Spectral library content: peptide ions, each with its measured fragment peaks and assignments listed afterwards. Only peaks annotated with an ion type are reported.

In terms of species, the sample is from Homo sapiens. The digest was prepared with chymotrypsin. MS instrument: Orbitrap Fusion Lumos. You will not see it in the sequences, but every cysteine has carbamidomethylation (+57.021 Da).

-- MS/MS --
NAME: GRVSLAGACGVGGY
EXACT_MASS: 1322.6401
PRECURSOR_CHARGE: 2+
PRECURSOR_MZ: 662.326
M/Z | abundance | annotation
133.043 | 13 | immonium C(cam)
136.076 | 51 | immonium Y
182.082 | 100 | y1
201.123 | 14 | SL internal
239.103 | 27 | y2
296.126 | 27 | y3
584.349 | 20 | b6
684.415 | 13 | a8
712.411 | 29 | b8
872.440 | 36 | b9
929.464 | 75 | b10
1000.539 | 56 | a11
1028.532 | 76 | b11
1085.558 | 32 | b12
1142.578 | 21 | b13
Estimated confidence: high